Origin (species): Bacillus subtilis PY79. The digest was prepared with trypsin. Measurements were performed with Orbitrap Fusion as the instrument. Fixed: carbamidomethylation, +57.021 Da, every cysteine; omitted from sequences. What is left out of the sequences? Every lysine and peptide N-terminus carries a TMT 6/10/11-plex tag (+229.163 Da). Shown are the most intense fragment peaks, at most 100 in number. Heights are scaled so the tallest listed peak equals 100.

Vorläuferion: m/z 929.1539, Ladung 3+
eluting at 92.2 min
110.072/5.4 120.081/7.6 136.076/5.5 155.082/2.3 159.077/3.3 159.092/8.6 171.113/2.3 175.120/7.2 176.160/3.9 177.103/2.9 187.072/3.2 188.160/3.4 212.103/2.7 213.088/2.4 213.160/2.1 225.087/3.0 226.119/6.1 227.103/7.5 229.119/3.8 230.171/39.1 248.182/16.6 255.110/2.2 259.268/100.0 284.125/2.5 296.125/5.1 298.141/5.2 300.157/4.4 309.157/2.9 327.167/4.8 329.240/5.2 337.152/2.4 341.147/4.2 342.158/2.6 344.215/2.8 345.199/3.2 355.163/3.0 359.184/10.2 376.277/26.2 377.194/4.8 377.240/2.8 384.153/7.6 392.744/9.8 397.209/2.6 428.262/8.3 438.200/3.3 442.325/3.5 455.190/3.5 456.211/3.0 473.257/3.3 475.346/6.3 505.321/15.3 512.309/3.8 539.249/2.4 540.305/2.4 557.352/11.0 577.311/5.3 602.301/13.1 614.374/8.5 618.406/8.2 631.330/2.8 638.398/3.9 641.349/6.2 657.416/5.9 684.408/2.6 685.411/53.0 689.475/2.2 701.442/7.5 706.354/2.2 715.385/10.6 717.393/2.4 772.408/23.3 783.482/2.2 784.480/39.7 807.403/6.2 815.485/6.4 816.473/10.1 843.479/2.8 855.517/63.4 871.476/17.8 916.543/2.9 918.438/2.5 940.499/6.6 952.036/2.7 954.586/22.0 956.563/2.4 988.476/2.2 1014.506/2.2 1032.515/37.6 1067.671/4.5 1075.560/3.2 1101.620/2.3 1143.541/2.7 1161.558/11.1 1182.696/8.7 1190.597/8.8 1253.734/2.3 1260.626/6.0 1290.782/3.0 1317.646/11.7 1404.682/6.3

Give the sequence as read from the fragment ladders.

The 3+ precursor ion, m/z 929.1539, has neutral mass 2784.440 Da.

y ions read from the C-terminal end; the starting point is water plus a proton (19.018):
y1 175.120: +156.102 = R
y(n) 377.194: +202.074 = perhaps A + M, or D + S (order unknown)
y(n) 577.311: +200.117 = perhaps L/I + S, or T + V (order unknown)
y(n) 706.354: +129.043 = E
y(n) 807.403: +101.049 = T
y(n) 1032.515: +225.112 = perhaps P + Q (order unknown)
y(n) 1161.558: +129.043 = E
y(n) 1260.626: +99.068 = V
y(n) 1317.646: +57.020 = G
y(n) 1404.682: +87.036 = S
Final y -> MH+: 1380.77 = an unresolved gap

b ions in order from the N-terminus, measured from a proton (1.007):
b1 329.240: +328.233 = V with the terminal +229.16
b2 442.325: +113.085 = L/I
b3 557.352: +115.027 = D
b4 614.374: +57.022 = G
b5 685.411: +71.037 = A
b6 784.480: +99.069 = V
b7 855.517: +71.037 = A
b8 954.586: +99.069 = V
b9 1067.671: +113.085 = L/I
b10 1182.696: +115.025 = D
b11 1253.734: +71.038 = A

Given the precursor mass, the b ion at 1253.734 and the y ion at 1404.682 break bonds that are 128.04 apart: Q

Partial sequence: VLDGAVAVLDAQSGVE[gap 225.112]TE[gap 200.117][gap 202.074]R. Each L may be isoleucine.

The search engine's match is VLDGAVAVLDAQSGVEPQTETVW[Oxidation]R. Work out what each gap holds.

Gap 225.112 -> PQ (225.111)
Gap 200.117 -> TV (200.116)
Gap 202.074 -> W[Oxidation] (202.074)
Calculated mass 2784.450 Da; observed 2784.440 Da.

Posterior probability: 90%
Ions assigned:
175.120  y1
377.194  y2
577.311  y4
706.354  y5
807.403  y6
1032.515  y8
1161.558  y9
1260.626  y10
1317.646  y11
1404.682  y12
329.240  b1
442.325  b2
557.352  b3
614.374  b4
685.411  b5
784.480  b6
855.517  b7
954.586  b8
1067.671  b9
1182.696  b10
1253.734  b11
359.184  y2-H2O
918.438  y7-NH3
1014.506  y8-H2O
1143.541  y9-H2O
657.416  a5
300.157  int(LDA)
309.157  int(PQT-H2O)
327.167  int(PQT)
337.152  int(EPQ-H2O)
355.163  int(EPQ)
456.211  int(EPQT)
159.092  imm. W
230.171  cleaved tag